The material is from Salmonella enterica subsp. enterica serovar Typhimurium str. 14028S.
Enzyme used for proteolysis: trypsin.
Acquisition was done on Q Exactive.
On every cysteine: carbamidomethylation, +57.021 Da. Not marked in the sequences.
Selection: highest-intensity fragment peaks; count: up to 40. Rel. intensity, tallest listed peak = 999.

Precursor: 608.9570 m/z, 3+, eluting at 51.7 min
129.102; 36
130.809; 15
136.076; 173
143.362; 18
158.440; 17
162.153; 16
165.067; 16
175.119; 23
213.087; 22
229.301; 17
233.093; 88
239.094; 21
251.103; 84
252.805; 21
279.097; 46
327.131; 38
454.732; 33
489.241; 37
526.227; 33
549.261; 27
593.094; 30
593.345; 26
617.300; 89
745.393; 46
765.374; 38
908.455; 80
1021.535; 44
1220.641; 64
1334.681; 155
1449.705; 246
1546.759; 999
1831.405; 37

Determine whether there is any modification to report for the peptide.
Negative.

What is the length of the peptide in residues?
15 residues in total.

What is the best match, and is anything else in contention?
YDPDNAQIYKQNAER
Conf.: 99%

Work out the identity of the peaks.
  175.119 y1
  489.241 y4
  617.300 y5
  745.393 y6
  908.455 y7
  454.732 y7(2+)
  1021.535 y8
  1220.641 y10
  1334.681 y11
  1449.705 y12
  1546.759 y13
  279.097 b2
  765.374 y13-17(2+)
  251.103 a2
  213.087 DP internal
  327.131 PDN internal
  526.227 PDNAQ internal
  136.076 imm. Y

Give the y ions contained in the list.
y1, y4, y5, y6, y7, y8, y10, y11, y12 and y13.

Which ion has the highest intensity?
Identity of m/z 1546.759: y13 - the last 13 residues (PDNAQIYKQNAER), charge 1+.

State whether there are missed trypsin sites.
1 in total, after K10.

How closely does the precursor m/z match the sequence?
Using the theoretical m/z of 608.9552, one obtains an error of +2.9 ppm.